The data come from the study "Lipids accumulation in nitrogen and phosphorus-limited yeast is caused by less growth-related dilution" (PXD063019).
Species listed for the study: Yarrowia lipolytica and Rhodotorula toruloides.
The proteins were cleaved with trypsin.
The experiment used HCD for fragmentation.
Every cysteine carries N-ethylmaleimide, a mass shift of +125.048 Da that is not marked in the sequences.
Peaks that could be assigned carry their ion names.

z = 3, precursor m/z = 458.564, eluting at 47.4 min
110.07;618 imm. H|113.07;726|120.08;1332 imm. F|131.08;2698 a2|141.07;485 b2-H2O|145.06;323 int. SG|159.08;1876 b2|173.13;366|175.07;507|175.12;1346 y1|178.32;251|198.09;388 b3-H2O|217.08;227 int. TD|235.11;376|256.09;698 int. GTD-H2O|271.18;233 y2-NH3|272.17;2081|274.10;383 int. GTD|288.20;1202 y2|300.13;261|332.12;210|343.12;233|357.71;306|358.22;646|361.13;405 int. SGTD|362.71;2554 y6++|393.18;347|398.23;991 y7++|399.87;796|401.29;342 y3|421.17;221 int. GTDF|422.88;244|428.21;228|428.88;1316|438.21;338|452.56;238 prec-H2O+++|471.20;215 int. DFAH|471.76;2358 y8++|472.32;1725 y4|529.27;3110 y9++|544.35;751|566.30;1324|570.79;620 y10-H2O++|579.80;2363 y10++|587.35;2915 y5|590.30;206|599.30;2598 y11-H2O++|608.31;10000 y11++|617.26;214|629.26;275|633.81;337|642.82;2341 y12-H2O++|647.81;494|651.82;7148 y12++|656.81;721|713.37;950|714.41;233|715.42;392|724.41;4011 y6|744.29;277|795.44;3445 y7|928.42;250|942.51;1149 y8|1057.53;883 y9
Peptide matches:
* ASGTDFAHDAILR, probability 0.98
Explained intensity: 80% | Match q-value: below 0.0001 | Protein match: ATP-dependent RNA helicase (FGENESH: predicted gene_5.589, A0A0K3CE24) | Observed mass: 1372.670 Da | Order not shown by the fragments: none